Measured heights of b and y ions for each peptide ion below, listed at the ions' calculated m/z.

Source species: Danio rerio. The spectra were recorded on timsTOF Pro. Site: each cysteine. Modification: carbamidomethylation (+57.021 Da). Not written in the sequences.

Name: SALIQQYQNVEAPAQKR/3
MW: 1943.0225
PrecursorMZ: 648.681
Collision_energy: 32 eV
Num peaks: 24
272.160 70 b3
335.703 63 y6²⁺
385.245 57 b4
431.272 68 y3
449.759 49 y8²⁺
502.310 49 y4
506.780 64 y9²⁺
513.303 22 b5
570.810 100 y10²⁺
599.362 63 y5
652.341 65 y11²⁺
670.399 69 y6
716.371 49 y12²⁺
780.400 59 y13²⁺
799.442 87 y7
804.425 30 b7
836.942 56 y14²⁺
893.484 46 y15²⁺
898.510 27 y8
932.484 22 b8
1012.553 44 y9
1046.526 24 b9
1140.612 52 y10
1303.675 23 y11

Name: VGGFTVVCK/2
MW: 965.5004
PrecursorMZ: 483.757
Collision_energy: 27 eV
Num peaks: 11
214.119 12 b3
307.143 96 y2
361.187 29 b4
406.212 100 y3
462.235 22 b5
505.280 53 y4
561.303 21 b6
606.328 43 y5
753.396 17 y6
810.418 23 y7
867.439 20 y8

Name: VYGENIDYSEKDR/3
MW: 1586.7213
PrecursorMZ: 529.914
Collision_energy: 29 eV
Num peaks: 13
320.160 53 b3
399.193 28 y6²⁺
418.241 42 y3
547.283 12 y4
563.246 40 b5
570.270 49 y9²⁺
634.315 100 y5
634.791 53 y10²⁺
663.302 40 y11²⁺
744.834 58 y12²⁺
797.379 57 y6
912.406 60 y7
1025.490 10 y8

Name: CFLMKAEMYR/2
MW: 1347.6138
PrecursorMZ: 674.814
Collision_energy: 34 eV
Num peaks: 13
308.106 100 b2
338.182 42 y2
421.190 42 b3
469.223 24 y3
552.231 13 b4
598.265 34 y4
669.302 42 y5
751.363 7 b6
797.397 29 y6
880.406 13 b7
928.438 35 y7
1041.522 71 y8
1188.590 16 y9

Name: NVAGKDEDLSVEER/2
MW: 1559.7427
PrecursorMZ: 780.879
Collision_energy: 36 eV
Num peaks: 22
214.119 21 b2
285.156 53 b3
304.162 65 y2
342.177 35 b4
433.204 46 y3
470.272 47 b5
532.273 33 y4
585.299 53 b6
619.305 61 y5
714.342 70 b7
732.389 100 y6
829.369 22 b8
847.416 66 y7
942.453 14 b9
976.458 25 y8
1029.485 13 b10
1091.485 44 y9
1128.553 12 b11
1219.580 40 y10
1257.596 5 b12
1276.602 5 y11
1347.639 12 y12